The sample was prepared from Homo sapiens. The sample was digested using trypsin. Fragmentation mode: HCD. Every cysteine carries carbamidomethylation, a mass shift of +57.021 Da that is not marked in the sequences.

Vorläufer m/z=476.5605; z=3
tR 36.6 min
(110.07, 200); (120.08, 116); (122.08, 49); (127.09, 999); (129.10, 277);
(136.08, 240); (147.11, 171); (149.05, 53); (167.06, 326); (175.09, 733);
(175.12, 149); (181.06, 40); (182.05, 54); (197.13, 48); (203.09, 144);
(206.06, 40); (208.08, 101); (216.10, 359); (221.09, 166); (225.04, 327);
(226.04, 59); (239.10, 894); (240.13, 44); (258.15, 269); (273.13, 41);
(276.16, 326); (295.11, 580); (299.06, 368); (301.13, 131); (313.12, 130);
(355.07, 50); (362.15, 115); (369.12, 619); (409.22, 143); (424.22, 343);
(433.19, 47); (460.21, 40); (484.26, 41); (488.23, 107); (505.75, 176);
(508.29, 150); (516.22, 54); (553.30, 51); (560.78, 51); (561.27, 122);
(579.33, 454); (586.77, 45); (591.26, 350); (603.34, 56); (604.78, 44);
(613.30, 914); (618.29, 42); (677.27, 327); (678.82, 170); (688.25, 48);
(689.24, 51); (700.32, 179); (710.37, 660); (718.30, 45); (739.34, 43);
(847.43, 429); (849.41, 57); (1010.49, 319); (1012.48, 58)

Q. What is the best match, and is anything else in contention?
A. AMSQYHMAVAYR (99%)

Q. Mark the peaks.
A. 110.07 H immonium | 136.08 Y immonium | 175.09 a(2) | 175.12 y(1) | 203.09 b(2) | 409.22 y(3) | 424.22 y(7)²⁺ | 505.75 y(8)²⁺ | 508.29 y(4) | 516.22 int. SQYH | 561.27 y(9)-NH3²⁺ | 579.33 y(5) | 604.78 y(10)-NH3²⁺ | 613.30 y(10)²⁺ | 678.82 y(11)²⁺ | 710.37 y(6) | 718.30 b(6) | 847.43 y(7) | 1010.49 y(8)

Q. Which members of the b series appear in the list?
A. b2 and b6.

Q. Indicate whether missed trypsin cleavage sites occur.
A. The peptide contains none.

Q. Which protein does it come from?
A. 43 kDa receptor-associated protein of the synapse (RAPSN, Q13702), residues 206 to 217.

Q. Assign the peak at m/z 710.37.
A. Assignment for m/z 710.37: y(6), i.e. the last 6 residues (MAVAYR), charge 1+.